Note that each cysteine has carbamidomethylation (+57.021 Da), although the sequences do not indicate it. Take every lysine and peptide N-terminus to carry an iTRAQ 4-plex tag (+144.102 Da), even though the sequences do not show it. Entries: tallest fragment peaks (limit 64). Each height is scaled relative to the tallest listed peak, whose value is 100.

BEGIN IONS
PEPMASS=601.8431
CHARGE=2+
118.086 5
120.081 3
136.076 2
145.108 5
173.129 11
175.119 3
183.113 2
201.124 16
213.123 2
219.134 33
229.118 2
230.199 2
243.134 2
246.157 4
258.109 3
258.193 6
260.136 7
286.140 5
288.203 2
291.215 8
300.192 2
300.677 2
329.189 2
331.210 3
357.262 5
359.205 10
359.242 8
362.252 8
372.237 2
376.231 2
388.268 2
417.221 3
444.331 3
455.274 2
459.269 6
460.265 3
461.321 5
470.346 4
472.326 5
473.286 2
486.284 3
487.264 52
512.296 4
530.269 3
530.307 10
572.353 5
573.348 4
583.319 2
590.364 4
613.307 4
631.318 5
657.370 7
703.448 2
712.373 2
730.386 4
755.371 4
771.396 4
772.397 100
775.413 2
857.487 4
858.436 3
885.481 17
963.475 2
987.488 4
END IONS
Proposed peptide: DVQIGDIVTV
Reliability: 0.99
Modifications: only the fixed ones
Molecular formula: C50[13C]3H91N12[15N]O18
Theoretical neutral mass: 1201.6676 Da
Error: +3.4 ppm
Intensity explained: 62%
Neutral mass: 1201.672 Da
Order not shown by the fragments: I4-G5
Peak assignments: 772.40: b6; 487.26: b3; 219.13: y2; 885.48: b7; 201.12: y2-H2O; 359.21: b2; 657.37: b5; 260.14: b1; 459.27: a3; 145.11: intact tag; 118.09: y1; 286.14: int(IGD); 857.49: a7; 755.37: b6-NH3; 331.21: a2; 300.19: y3-H2O; 583.32: b4-NH3; 229.12: int(DI)

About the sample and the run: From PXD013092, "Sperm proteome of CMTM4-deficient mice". Material from Mus musculus was analysed. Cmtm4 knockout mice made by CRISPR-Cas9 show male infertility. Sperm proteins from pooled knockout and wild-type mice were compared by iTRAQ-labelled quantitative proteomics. Sample details: material: sperm; itraq mix: Cmtm4 knockout and wild type. Proteins were subjected to digestion with trypsin. Mass spectrometer: Q Exactive.